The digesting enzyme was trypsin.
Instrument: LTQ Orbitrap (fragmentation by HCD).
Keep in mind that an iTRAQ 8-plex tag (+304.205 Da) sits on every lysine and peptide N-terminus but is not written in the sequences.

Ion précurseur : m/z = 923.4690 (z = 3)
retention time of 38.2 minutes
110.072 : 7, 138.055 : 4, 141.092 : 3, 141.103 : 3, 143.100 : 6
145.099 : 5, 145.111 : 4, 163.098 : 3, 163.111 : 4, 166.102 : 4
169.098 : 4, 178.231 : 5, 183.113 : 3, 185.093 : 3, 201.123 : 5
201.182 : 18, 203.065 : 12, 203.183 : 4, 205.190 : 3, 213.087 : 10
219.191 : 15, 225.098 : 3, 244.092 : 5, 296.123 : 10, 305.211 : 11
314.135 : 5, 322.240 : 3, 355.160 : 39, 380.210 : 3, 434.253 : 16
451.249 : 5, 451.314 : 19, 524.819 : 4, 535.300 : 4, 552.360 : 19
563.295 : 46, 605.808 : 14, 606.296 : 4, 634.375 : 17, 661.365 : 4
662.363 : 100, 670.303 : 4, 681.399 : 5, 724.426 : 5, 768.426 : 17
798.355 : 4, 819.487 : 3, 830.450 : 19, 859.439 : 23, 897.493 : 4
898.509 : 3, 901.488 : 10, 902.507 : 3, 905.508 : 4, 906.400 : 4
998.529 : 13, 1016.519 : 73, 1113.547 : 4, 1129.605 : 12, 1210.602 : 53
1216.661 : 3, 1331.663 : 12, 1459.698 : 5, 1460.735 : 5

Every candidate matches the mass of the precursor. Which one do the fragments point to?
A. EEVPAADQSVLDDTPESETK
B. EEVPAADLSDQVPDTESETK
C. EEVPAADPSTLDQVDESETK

EEVPAADLSDQVPDTESETK, candidate B.

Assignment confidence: confident, 99%
Fragment annotation: 141.103 is int PA-28, 169.098 is int PA, 183.113 is int LS-18, 185.093 is int PD-28, 201.123 is int LS, 203.065 is int SD, 213.087 is int PD, 244.092 is int DQ, 296.123 is int PDT-18, 305.211 is tag ion, 314.135 is int PDT, 355.160 is int PAAD, 434.253 is b1, 451.314 is y1, 535.300 is a2, 552.360 is y2, 563.295 is b2, 605.808 is y8^2, 634.375 is a3, 662.363 is b3, 681.399 is y3, 768.426 is y4, 830.450 is b5, 897.493 is y5, 901.488 is b6, 998.529 is y6, 1016.519 is b7, 1113.547 is y7, 1129.605 is b8, 1210.602 is y8, 1331.663 is b10, 1459.698 is b11